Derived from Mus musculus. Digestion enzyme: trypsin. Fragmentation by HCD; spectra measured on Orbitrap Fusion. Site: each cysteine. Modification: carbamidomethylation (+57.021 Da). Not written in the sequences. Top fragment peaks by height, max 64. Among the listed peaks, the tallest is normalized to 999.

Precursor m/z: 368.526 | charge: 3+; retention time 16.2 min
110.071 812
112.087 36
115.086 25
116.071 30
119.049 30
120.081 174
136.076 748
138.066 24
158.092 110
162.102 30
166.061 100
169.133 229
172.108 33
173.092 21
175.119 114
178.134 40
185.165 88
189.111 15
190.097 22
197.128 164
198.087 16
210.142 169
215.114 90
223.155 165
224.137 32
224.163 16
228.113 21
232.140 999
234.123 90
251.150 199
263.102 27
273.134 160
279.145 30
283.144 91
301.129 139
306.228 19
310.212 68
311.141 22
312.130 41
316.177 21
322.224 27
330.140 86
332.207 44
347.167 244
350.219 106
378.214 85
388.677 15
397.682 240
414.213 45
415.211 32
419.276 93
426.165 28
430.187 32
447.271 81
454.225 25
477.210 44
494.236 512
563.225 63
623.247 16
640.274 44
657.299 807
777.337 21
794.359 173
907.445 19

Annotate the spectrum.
{"110.071": "H immonium", "112.087": "R-17 immonium", "120.081": "F immonium", "136.076": "Y immonium", "158.092": "y1-17", "169.133": "a2", "175.119": "y1", "197.128": "b2", "215.114": "y2-17", "223.155": "int. LH-28", "224.137": "b4(2+)", "232.140": "y2", "251.150": "int. LH", "263.102": "int. FD", "273.134": "int. HY-28", "283.144": "int. YF-28", "301.129": "int. HY", "310.212": "b3", "311.141": "int. YF", "330.140": "y3-17", "347.167": "y3", "350.219": "int. VLH", "388.677": "y6-18(2+)", "397.682": "y6(2+)", "414.213": "int. LHY", "419.276": "a4", "426.165": "int. YFD", "447.271": "b4", "454.225": "y7(2+)", "477.210": "y4-17", "494.236": "y4", "563.225": "int. HYFD", "640.274": "y5-17", "657.299": "y5", "777.337": "y6-17", "794.359": "y6", "907.445": "y7"}

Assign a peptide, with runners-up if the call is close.
PVLHYFDGR, probability 0.99

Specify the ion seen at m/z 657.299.
The ion at m/z 657.299 is y5, corresponding to the last 5 residues (YFDGR), charge 1+.